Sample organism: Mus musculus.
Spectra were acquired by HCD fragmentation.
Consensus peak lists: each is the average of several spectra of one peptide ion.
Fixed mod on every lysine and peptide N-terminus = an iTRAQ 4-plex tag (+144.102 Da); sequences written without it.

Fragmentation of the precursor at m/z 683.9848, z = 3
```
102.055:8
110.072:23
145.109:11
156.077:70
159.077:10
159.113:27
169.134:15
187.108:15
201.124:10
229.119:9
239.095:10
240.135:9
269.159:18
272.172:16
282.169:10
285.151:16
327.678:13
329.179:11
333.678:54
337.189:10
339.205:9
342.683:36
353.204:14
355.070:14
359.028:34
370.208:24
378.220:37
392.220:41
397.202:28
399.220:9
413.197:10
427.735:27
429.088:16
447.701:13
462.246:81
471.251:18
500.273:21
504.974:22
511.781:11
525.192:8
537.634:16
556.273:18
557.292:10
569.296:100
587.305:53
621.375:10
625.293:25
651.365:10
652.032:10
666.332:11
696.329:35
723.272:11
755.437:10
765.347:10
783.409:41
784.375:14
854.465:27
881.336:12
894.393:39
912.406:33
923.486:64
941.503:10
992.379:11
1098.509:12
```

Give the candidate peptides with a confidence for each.
1. HAFSPVASVESAS(ph)GETLH, 95%

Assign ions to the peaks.
156.077 (y1+), 269.159 (y2+), 370.208 (y3+), 556.273 (y5+), 723.272 (y6+), 881.336 (y8+), 282.169 (b1+), 353.204 (b2+), 500.273 (b3+), 587.305 (b4+), 342.683 (b5++), 392.220 (b6++), 854.465 (b7+), 427.735 (b7++), 941.503 (b8+), 471.251 (b8++), 625.293 (y6-H3PO4+), 696.329 (y7-H3PO4+), 912.406 (y9-H3PO4+), 992.379 (y9-H2O+), 1098.509 (y11-H3PO4+), 569.296 (b4-H2O+), 285.151 (b4-H2O++), 333.678 (b5-H2O++), 923.486 (b8-H2O+), 462.246 (b8-H2O++), 511.781 (b9-H2O++), 159.077 (AS internal), 159.113 (SV-CO internal), 187.108 (SV internal), 201.124 (VE-CO internal), 229.119 (VE internal), 102.055 (immonium E), 110.072 (immonium H), 145.109 (tag ion)